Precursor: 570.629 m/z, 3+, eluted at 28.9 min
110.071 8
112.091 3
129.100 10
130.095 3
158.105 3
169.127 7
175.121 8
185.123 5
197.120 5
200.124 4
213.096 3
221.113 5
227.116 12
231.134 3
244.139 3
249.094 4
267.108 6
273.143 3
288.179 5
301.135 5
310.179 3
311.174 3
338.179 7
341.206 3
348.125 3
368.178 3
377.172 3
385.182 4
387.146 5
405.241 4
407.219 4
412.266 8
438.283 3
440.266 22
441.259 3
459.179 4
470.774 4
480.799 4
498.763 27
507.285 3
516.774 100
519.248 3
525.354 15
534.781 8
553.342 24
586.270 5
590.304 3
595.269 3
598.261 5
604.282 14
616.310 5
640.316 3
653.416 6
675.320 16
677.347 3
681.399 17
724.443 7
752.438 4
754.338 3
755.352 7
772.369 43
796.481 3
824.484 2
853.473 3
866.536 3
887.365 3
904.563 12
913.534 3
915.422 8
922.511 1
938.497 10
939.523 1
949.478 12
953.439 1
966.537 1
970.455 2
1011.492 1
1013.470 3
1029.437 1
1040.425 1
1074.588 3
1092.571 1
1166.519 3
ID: SRPVLQAADPAEHYR (confidence 99%)
Modified residues: none
Monoisotopic mass: 1708.8645 Da
Intensity explained: 37%
Backbone bonds with an ion: 10 of 14
Protein match: Shikimate kinase (aroK, Q9X5D1)
Precursor neutral mass: 1708.865 Da
Fragment assignments: imm(H) = 110.071 | y1 = 175.121 | b2-NH3 = 227.116 | b2 = 244.139 | y2 = 338.179 | b6(2+) = 341.206 | a4 = 412.266 | b4 = 440.266 | b5 = 553.342 | y4-H2O = 586.270 | PAEHY internal = 598.261 | y4 = 604.282 | y5 = 675.320 | b6 = 681.399 | a7 = 724.443 | b7 = 752.438 | y6-NH3 = 755.352 | y6 = 772.369 | b9 = 938.497

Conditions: Sample from Corynebacterium glutamicum ATCC 13032. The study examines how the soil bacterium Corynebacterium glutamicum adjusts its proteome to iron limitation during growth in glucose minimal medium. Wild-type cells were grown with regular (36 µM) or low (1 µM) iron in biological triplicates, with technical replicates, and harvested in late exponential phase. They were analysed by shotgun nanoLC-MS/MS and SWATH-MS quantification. The sample: strain: ATCC 13032; genotype: wild type; material: cells; medium: glucose minimal medium; time: late exponential phase; treatment: regular iron; dose: 36 µM iron. The digesting enzyme was trypsin. The instrument in this experiment was TripleTOF 6600.